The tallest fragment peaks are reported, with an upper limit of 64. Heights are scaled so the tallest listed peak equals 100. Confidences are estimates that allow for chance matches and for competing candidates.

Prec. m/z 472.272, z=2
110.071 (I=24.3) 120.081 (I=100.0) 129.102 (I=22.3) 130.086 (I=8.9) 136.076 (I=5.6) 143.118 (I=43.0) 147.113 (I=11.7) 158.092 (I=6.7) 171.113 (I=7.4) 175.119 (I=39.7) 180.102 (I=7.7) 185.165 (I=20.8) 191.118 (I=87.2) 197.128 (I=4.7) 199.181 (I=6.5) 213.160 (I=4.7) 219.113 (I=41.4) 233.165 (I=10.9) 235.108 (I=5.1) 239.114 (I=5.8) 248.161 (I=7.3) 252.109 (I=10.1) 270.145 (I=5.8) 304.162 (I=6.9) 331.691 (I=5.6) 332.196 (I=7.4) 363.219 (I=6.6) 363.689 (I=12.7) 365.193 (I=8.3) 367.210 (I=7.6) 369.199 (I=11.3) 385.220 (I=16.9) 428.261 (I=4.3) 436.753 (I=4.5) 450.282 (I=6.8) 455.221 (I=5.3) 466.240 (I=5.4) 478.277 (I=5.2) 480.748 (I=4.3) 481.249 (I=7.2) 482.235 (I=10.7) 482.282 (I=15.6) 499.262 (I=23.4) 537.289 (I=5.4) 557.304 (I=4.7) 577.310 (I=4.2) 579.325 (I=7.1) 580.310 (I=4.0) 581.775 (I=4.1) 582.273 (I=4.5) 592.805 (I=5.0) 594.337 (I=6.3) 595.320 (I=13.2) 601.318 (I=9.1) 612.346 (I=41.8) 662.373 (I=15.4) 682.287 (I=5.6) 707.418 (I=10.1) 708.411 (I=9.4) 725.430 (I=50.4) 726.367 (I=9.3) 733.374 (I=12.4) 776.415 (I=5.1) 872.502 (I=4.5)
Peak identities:
m/z 147.113: y1 +K
m/z 248.161: y2 +T
m/z 385.220: y3 +H
m/z 499.262: y4 +N
m/z 612.346: y5 +L
m/z 725.430: y6 +L
m/z 363.219: y6(2+)
m/z 872.502: y7 +F
m/z 436.753: y7(2+)
m/z 219.113: b2 +AF
m/z 332.196: b3 +L
m/z 129.102: y1-H2O
m/z 130.086: y1-NH3
m/z 367.210: y3-H2O
m/z 481.249: y4-H2O
m/z 482.235: y4-NH3
m/z 594.337: y5-H2O
m/z 595.320: y5-NH3
m/z 707.418: y6-H2O
m/z 708.411: y6-NH3
m/z 191.118: a2
m/z 239.114: internal-HT
m/z 252.109: internal-NH
m/z 365.193: internal-LNH
m/z 466.240: internal-LNHT
m/z 478.277: internal-LLNH
m/z 110.071: immonium H
m/z 120.081: immonium F
Possible peptides:
1. AFLLNHTK: 99%
Elemental formula: C44H70N12O11
Matched intensity: 62%
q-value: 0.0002
From protein: Histidine--tRNA ligase (hisS, A0A857DJ49)
Location: 413-420
Measured neutral mass: 942.529 Da
Stretches of unproven order: none

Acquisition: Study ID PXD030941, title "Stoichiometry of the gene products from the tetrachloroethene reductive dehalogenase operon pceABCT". The sample was sourced from Dehalobacter restrictus. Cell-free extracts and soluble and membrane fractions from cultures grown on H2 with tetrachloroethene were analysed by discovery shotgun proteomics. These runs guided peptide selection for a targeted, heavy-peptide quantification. Sonication lysis, ultracentrifugation into soluble and membrane fractions, RapiGest, reduction/alkylation, Trypsin/LysC digestion, C18 stage tip; nanoLC C18 150 min gradient on Orbitrap Exploris 480, DDA top10 HCD. Peptides were produced with trypsin as the protease. The fragmentation method was HCD, and the measurements were made on Orbitrap Exploris 480.